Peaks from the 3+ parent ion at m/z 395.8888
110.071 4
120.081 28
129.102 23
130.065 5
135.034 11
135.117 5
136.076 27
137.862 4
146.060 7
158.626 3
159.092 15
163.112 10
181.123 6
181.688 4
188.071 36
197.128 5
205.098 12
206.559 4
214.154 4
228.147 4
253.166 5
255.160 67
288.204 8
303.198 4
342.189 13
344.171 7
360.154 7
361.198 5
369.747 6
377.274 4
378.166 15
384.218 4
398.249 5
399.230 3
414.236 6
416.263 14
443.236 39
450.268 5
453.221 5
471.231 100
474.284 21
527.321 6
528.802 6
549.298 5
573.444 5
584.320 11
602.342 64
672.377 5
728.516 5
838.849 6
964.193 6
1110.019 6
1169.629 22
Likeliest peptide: RANELQLRW
Match confidence: 99%
Mods: none; Mass error: +2.6 ppm; Bond coverage: 7 of 8; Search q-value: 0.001; Protein match: Plectin (PLEC, Q15149); Location: 410-418; Taxon: Homo sapiens
Fragment ions: 471.231 b4; 602.342 y4; 443.236 a4; 474.284 y3; 159.092 immonium W; 342.189 b3; 205.098 y1; 584.320 b5; 344.171 y2-NH3; 361.198 y2; 453.221 b4-H2O; 228.147 b2

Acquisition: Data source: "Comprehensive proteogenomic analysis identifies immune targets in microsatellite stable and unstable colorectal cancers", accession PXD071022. Sample from Homo sapiens. Experimental condition: material: primary tumor tissue (colon); clinical group: colorectal adenocarcinoma; extract: HLA class I peptides (W6/32 immunoprecipitation). There was no protease digestion in this experiment. The instrument used was Orbitrap Ascend.